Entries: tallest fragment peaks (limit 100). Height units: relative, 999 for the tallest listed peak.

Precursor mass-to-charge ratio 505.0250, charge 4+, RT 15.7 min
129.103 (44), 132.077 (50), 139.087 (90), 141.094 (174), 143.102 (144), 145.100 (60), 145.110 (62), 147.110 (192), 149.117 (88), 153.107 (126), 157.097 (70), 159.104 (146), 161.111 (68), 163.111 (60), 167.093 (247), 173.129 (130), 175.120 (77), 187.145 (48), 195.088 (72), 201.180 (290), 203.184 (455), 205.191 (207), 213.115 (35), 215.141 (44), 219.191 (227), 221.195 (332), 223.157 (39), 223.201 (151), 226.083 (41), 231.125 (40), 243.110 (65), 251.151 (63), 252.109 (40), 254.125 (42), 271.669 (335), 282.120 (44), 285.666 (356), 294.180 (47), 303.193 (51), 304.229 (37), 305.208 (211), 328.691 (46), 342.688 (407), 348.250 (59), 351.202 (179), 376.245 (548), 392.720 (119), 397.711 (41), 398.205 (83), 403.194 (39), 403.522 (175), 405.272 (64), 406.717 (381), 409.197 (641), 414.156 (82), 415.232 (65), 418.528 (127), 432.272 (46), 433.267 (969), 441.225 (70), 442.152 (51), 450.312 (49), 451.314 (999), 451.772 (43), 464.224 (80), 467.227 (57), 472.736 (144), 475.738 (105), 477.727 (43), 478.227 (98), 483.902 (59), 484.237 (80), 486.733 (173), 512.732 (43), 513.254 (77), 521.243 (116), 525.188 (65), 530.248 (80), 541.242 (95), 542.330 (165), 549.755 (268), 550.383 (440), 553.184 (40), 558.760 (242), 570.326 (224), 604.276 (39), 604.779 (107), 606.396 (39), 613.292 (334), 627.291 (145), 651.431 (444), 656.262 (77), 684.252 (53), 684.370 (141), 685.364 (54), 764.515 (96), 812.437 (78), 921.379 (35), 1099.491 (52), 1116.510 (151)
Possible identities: {"(+304.21)-AGHNQC(+57.02)SGHLTVK(+304.21)": 0.99}
Chemical formula: C71[13C]14H141N27[15N]2O25S | Bond coverage: 12 of 12 | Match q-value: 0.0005 | Protein: Titin (A0A480SN35) | Location: 220-232 | Species: Sus scrofa | Residues whose order the peaks leave open: none
Interpreted peaks: {"int. GH-CO": 167.093, "int. GH": 195.088, "int. NQ": 243.110, "int. HL": 251.151, "int. HN": 252.109, "int. SGH": 282.120, "b3²⁺": 285.666, "b4²⁺": 342.688, "a1": 348.250, "b1": 376.245, "b5-H2O²⁺": 397.711, "b5-NH3²⁺": 398.205, "a2": 405.272, "b5²⁺": 406.717, "b9³⁺": 418.528, "b2": 433.267, "y1": 451.314, "b6-H2O²⁺": 477.727, "b6²⁺": 486.733, "b7-H2O²⁺": 521.243, "b7²⁺": 530.248, "a3": 542.330, "b8-H2O²⁺": 549.755, "y2": 550.383, "b8²⁺": 558.760, "b3": 570.326, "b9²⁺": 627.291, "y3": 651.431, "b4": 684.370, "y4": 764.515, "b5": 812.437, "b8-NH3": 1099.491, "b8": 1116.510}

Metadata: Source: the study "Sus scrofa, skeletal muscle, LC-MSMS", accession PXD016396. Sample: Sus scrofa domesticus. The protease here was trypsin. The mass spectrometer used was Orbitrap Fusion, with HCD as the fragmentation method.